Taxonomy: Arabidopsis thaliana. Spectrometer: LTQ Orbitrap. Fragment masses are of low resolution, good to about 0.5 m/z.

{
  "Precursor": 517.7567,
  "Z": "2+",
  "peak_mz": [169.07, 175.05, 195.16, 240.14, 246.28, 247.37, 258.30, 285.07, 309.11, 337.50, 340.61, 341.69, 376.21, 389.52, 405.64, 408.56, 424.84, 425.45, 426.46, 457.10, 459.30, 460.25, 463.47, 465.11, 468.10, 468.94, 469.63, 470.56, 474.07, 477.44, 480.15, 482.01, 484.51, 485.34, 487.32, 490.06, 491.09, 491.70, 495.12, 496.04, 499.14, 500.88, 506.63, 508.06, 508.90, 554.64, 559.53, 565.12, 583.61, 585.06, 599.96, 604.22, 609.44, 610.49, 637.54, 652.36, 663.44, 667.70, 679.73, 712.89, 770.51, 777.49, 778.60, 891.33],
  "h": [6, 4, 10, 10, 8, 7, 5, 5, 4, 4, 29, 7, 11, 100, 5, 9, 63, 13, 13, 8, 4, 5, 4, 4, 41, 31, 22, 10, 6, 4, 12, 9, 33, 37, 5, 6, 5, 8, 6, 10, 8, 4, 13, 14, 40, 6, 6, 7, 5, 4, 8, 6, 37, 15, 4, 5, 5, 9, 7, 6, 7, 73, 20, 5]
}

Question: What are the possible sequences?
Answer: VSAPAPVS[+79.9663]AR
Estimated probability: 0.99

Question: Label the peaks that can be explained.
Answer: y2 (246.28), y5 (609.44), y7 (777.49), y7^2 (389.52), y8^2 (424.84), b3 (258.30), y6-NH3 (663.44), b3-H2O (240.14), y7-H3PO4^2 or y6^2 (340.61), prec-H2O^2 (508.90), y5 isotope (610.49), y7 isotope (778.60)

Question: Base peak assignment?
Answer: m/z 389.52 is labelled y7^2, which refers to the last 7 residues (PAPVSAR), charge 2+.

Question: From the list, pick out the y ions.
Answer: y2, y5, y7 and y8.

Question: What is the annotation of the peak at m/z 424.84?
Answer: The ion y8^2 gives the peak at m/z 424.84; it corresponds to the last 8 residues (APAPVSAR), charge 2+.

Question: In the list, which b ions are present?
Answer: b3.